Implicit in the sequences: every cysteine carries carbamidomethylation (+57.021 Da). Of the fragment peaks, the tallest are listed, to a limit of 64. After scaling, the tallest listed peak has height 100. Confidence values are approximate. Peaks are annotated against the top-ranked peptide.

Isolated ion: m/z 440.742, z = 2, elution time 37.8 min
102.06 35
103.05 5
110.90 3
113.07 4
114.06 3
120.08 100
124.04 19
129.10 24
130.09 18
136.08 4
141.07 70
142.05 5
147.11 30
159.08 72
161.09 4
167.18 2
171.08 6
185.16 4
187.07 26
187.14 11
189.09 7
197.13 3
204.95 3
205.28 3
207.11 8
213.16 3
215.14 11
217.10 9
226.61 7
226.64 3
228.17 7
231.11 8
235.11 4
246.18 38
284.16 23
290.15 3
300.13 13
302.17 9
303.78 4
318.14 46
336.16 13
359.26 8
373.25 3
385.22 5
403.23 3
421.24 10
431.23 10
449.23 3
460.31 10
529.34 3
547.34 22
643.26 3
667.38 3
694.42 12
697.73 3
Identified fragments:
  102.06 immonium E
  120.08 immonium F
  129.10 y1-H2O
  130.09 y1-NH3
  147.11 y1
  159.08 a2
  161.09 internal ST-CO
  171.08 internal ST-H2O
  185.16 internal IV-CO
  187.07 b2
  187.14 internal TI-CO
  189.09 internal ST
  197.13 internal TI-H2O
  207.11 internal FS-CO
  213.16 internal IV
  215.14 internal TI
  217.10 internal FS-H2O
  228.17 y2-H2O
  235.11 internal FS
  246.18 y2
  284.16 internal STI-H2O
  302.17 internal STI
  318.14 internal FST-H2O
  336.16 internal FST
  359.26 y3
  403.23 y7-H2O(2+)
  460.31 y4
  529.34 y5-H2O
  547.34 y5
  694.42 y6
Assignment: GEFSTIVK, 99%
Chemical formula: C40H65N9O13; Calculated mass: 879.4702 Da; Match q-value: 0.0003; Protein match: Protein Obscurin (Obsc, A8DYP0); Location: 3906-3913; Observed mass: 879.469 Da; Residues whose order the peaks leave open: G1-E2

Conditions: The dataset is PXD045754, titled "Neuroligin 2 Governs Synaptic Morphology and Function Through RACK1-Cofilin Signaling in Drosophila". The material is from Drosophila melanogaster. Sample details: extract: affinity pull-down. Digestion protease: trypsin. Run on Q Exactive, fragmented with HCD.